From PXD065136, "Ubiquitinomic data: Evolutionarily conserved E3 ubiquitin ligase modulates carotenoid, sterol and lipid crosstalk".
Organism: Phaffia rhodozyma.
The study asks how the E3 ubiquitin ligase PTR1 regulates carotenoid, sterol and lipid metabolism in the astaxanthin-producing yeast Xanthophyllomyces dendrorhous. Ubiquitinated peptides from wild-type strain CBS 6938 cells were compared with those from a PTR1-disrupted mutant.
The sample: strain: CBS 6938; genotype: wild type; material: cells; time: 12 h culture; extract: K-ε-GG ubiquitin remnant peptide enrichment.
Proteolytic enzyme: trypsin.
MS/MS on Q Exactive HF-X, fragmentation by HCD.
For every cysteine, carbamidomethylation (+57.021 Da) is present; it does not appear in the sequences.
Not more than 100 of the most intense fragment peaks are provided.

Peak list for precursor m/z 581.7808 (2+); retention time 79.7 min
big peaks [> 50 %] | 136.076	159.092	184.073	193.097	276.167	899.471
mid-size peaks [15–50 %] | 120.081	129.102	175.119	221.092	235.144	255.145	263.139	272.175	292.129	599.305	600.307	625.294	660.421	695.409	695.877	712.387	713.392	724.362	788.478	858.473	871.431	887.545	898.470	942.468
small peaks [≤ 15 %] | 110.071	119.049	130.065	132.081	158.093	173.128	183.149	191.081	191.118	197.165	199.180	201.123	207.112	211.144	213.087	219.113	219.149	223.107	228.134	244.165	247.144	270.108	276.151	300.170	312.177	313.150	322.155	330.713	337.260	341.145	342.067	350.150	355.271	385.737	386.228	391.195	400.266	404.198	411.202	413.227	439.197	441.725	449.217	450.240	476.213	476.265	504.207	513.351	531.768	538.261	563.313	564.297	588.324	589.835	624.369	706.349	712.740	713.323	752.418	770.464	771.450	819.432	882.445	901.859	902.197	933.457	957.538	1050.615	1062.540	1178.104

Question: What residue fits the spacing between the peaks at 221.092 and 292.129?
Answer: Taking the difference yields 71.037, in agreement with alanine (A), residue mass 71.037.

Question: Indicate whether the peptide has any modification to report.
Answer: Modifications to report: none.

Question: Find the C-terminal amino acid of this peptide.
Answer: Arginine (R)

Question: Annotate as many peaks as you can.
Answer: y1 +R (175.119), y2 +T (276.167), y3 +D (391.195), y5^2 +SF (313.150), y6 +V (724.362), y7 +F (871.431), y8 +A (942.468), b2 +GY (221.092), b3 +A (292.129), b4 +F (439.197), b5 +V (538.261), b6 +S (625.294), y1-17 (158.093), y6-18 (706.349), a2 (193.097), a4 (411.202), imm. F (120.081), imm. Y (136.076)

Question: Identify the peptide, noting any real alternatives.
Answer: GYAFVSFDTR 99%
Apparently also in the isolation window: KLIPDGAYVQFIRPK, 3+, precursor 582.34. Ions: y2 (244.165), b3 (355.271), y3 (400.266), y4 (513.351), b6 (624.369), y5 (660.421), b7 (695.409), y6 (788.478), b8 (858.473), y7 (887.545), b9 (957.538), y8 (1050.615)